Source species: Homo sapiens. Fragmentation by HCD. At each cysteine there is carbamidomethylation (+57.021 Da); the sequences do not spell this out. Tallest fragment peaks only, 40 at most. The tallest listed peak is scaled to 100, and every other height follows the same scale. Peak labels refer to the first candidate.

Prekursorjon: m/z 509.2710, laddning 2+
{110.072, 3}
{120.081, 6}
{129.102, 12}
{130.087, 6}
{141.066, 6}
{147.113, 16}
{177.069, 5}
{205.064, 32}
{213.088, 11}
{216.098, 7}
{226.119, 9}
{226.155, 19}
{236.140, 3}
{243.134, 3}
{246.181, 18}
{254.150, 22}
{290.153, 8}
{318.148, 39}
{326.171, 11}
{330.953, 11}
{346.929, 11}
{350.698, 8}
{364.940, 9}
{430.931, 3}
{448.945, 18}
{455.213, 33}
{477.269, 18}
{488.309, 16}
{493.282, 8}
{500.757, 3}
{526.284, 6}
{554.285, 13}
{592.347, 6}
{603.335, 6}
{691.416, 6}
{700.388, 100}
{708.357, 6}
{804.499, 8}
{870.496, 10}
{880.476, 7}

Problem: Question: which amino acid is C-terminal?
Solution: Lysine, K.

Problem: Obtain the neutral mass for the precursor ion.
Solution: Neutral mass = 2 × (m/z − 1.00728) = 1016.527 Da.

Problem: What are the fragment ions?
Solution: 147.113 (y1) | 246.181 (y2) | 488.309 (y4) | 603.335 (y5) | 700.388 (y6) | 350.698 (y6^2+) | 870.496 (y8) | 205.064 (b2) | 318.148 (b3) | 129.102 (y1-H2O) | 130.087 (y1-NH3) | 141.066 (b2-CH4SO) | 254.150 (b3-CH4SO) | 708.357 (b7-CH4SO) | 177.069 (a2) | 290.153 (a3) | 477.269 (p-CH4SO^2+) | 500.757 (p-NH3^2+) | 213.088 (internal PD) | 243.134 (internal LE) | 326.171 (internal LPD) | 455.213 (internal PDLE) | 554.285 (internal PDLEV)

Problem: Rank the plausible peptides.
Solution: M[Oxidation]GLPDLEVK
Match probability: 90%

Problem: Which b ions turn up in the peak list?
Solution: b2 and b3.